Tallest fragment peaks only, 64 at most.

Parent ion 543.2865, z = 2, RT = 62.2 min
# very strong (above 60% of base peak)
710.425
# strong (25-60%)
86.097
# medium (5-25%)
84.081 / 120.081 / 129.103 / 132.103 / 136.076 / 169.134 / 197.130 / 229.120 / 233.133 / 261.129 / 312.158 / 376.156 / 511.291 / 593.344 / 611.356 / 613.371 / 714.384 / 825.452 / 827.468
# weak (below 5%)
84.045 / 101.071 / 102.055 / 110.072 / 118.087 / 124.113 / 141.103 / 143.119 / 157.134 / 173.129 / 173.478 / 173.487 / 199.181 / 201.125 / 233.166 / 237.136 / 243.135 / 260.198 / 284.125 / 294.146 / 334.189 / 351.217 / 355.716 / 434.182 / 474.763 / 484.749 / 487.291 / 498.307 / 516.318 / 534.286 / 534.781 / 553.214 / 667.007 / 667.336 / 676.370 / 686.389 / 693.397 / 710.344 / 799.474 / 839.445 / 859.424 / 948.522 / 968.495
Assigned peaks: 118.087 = y1, 516.318 = y4, 613.371 = y5, 710.425 = y6, 355.716 = y6++, 825.452 = y7, 261.129 = b2, 376.156 = b3, 839.445 = b7, 968.495 = b8, 484.749 = b8++, 229.120 = y2-H2O, 498.307 = y4-H2O, 693.397 = y6-NH3, 197.130 = b2-CH4SO, 312.158 = b3-CH4SO, 233.133 = a2, 511.291 = prec-CH4SO++, 534.286 = prec-H2O++, 534.781 = prec-NH3++, 243.135 = internal IE, 351.217 = internal PPR, 593.344 = internal PPRIE, 84.045 = imm. E-H2O, 86.097 = imm. L/I, 102.055 = imm. E
Best candidate: M[+15.9949]LDPPRIEV (confidence 99%)
Modified residues: oxidation on M1 | Formula: C47H80N12O15S | Calculated monoisotopic mass: 1084.5587 Da | Measured neutral mass: 1084.558 Da | Stretches of unproven order: M1-L2, R6-I7

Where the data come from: The sample analysed here came from Homo sapiens. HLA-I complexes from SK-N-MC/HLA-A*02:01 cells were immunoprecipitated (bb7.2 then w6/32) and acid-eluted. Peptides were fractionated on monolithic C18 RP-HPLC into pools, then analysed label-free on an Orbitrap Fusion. The sample: run type: fraction series; strain: SK-N-MC expressing HLA-A*02:01; material: cells; health: Ewing sarcoma; treatment: interferon gamma; dose: 100 IU/mL; time: 24 h; extract: HLA class I peptides (bb7.2 immunoprecipitation); fraction: 2. The peptides went into the measurement without being digested by a protease. For these measurements the instrument was Orbitrap Fusion and fragmentation was done by HCD.